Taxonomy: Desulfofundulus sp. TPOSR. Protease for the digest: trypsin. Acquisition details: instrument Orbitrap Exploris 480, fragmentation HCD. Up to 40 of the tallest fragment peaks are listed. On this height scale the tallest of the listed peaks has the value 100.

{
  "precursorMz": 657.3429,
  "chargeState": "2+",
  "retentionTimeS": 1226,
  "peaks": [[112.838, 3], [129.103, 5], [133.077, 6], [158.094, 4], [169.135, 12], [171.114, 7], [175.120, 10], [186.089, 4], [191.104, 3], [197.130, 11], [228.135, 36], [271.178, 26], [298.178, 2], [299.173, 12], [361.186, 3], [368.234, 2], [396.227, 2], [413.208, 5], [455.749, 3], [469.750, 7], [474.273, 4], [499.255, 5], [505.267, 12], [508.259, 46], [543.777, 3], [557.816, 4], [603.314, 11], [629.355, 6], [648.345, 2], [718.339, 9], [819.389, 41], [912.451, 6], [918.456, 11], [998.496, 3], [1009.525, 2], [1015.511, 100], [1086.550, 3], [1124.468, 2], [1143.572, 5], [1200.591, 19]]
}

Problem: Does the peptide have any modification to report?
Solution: No reportable modification.

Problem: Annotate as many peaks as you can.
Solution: 175.120 (y1), 361.186 (y3), 474.273 (y4), 603.314 (y5), 718.339 (y6), 819.389 (y7), 918.456 (y8), 1015.511 (y9), 508.259 (y9 2+), 1086.550 (y10), 543.777 (y10 2+), 1143.572 (y11), 1200.591 (y12), 171.114 (b2), 228.135 (b3), 299.173 (b4), 396.227 (b5), 158.094 (y1-NH3), 499.255 (y9-H2O 2+), 271.178 (a4), 368.234 (a5), 169.135 (int PV-CO), 186.089 (int GGA), 197.130 (int PV), 298.178 (int PVT), 413.208 (int PVTD)

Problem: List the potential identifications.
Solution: IGGAPVTDEIADR
How sure: 99%

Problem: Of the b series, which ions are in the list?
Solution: b2, b3, b4 and b5.

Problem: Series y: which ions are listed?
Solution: y1, y3, y4, y5, y6, y7, y8, y9, y10, y11 and y12.

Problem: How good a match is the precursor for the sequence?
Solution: Using the theoretical m/z of 657.3384, one obtains an error of +6.8 ppm.